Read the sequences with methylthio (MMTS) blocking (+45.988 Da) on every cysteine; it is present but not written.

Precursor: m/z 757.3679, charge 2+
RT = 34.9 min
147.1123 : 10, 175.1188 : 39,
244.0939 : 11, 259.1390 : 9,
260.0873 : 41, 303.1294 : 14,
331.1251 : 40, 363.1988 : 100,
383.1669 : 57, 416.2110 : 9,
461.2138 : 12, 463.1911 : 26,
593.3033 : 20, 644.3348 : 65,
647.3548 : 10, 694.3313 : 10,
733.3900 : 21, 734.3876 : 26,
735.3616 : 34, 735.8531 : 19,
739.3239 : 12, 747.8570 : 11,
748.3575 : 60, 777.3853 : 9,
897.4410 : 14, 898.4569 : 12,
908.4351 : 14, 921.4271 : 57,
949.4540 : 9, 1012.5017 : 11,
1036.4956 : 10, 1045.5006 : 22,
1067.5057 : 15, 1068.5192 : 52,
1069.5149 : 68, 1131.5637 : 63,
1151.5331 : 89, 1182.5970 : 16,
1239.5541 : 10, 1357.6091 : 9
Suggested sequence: [-17.0265]-QDRPLPSTASDSTR (0.99)
Elemental formula: C61H100N20O25
Calculated monoisotopic mass: 1512.7168 Da
Error: +2.9 ppm
Neutral mass: 1512.721 Da
Order taken from the database: Q1-D2, P4-L5, P6-S7, T8-S10, S12-T13
Peak labels:
  175.1188 y1
  259.1390 y2-17
  363.1988 y3
  383.1669 b3
  461.2138 y9^2
  463.1911 b4-17
  593.3033 b5
  644.3348 y12^2
  748.3575 precursor-18^2
  777.3853 b7
  921.4271 y9
  1036.4956 b10
  1131.5637 y11
  1151.5331 b11

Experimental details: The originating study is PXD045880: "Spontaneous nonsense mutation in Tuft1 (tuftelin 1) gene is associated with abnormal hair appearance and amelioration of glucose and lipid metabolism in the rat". The material is from Rattus norvegicus. Experimental condition: strain: BXH6 recombinant inbred; material: liver; genotype: Tuft1 nonsense mutant. Proteolytic enzyme: trypsin. Acquired on Orbitrap Exploris 480 with HCD.